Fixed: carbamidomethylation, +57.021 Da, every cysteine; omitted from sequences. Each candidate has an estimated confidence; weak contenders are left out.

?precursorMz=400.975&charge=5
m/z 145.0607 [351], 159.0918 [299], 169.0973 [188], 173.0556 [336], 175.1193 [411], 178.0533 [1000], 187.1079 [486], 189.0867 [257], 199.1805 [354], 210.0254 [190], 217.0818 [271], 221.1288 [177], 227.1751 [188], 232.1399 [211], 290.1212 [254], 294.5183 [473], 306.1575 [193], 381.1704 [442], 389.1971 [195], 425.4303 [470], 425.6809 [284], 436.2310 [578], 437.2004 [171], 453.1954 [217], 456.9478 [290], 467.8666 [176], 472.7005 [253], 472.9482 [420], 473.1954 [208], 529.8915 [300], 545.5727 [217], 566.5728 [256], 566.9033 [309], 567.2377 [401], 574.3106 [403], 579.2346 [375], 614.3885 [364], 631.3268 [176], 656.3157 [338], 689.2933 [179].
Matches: {"IGDQWDKQHDM[+15.9949]GHMMR": 0.25, "IGDQWDKQHDMGHM[+15.9949]MR": 0.05, "IGDQW[+15.9949]DKQHDMGHMMR": 0.05}
Measured neutral mass: 1999.839 Da
Fragment ions (first sequence):
- y1, 175.1193
- y2, 306.1575
- y3, 437.2004
- y11+++, 467.8666
- y12+++, 529.8915
- immonium W, 159.0918

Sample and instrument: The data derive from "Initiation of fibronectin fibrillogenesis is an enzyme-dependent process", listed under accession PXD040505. Taxonomy: Homo sapiens. Protease used: trypsin. Ions fragmented via HCD.